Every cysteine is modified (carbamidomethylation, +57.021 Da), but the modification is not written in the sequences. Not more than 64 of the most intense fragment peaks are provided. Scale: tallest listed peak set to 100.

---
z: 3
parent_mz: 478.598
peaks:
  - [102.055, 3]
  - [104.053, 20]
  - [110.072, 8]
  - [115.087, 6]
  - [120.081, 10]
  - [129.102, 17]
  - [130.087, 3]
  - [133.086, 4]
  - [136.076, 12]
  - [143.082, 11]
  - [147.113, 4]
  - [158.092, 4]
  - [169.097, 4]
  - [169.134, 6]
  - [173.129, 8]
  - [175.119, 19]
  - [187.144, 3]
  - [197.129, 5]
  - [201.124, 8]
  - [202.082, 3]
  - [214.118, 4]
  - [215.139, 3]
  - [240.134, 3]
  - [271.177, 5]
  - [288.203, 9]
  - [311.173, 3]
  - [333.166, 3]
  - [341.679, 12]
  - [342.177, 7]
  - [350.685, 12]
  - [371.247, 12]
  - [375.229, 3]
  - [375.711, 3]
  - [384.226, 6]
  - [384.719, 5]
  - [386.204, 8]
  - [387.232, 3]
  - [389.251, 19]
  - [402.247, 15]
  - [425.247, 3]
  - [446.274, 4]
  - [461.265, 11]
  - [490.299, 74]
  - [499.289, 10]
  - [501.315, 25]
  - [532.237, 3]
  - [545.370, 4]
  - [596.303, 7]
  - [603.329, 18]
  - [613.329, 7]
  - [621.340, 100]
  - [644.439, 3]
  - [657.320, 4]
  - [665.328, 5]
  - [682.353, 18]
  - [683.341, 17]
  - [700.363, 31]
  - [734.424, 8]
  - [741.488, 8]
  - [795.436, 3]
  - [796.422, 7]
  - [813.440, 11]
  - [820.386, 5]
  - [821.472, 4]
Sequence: KEQLNSLMTTLR
Est. probability: 99%
Modifications: none; Share of listed intensity explained: 67%; Cleavages seen: 9 of 11; Order not fixed by the main ion series: K1-Q3
Fragment assignments:
  102.055 Imm-E
  104.053 Imm-M
  158.092 y1-NH3
  173.129 int SL-CO
  175.119 y1
  187.144 int TL-CO
  197.129 int TL-H2O
  201.124 int SL
  202.082 int NS
  215.139 int TL
  240.134 b2-H2O
  271.177 y2-NH3
  288.203 y2
  311.173 y5^2+
  341.679 b6-H2O^2+
  350.685 b6^2+
  386.204 b3
  389.251 y3
  490.299 y4
  499.289 b4
  596.303 b5-NH3
  603.329 y5-H2O
  613.329 b5
  621.340 y5
  682.353 b6-H2O
  683.341 b6-NH3
  700.363 b6
  734.424 y6
  795.436 b7-H2O
  796.422 b7-NH3
  813.440 b7

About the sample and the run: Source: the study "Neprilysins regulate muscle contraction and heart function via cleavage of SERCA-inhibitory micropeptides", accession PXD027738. Sample origin: Drosophila melanogaster. The study asks how the Drosophila endopeptidase Neprilysin 4 (Nep4) regulates SERCA-inhibitory Sarcolamban micropeptides, and through them muscle contraction and heart function. In this dataset, anti-GFP pull-downs from third instar larvae expressing GFP-tagged Nep4 in muscle were run to find interaction partners. Label-free quantification was planned against GFP-only control genotypes. Conditions of this sample: material: third instar larvae; genotype: mef2-Gal4 > UAS-Nep4A::roGFP (muscle overexpression of GFP-tagged Nep4); treatment: bait: Nep4A::roGFP; extract: anti-GFP pull-down, on-bead tryptic digest. Protease for the digest: trypsin. MS used: Q Exactive.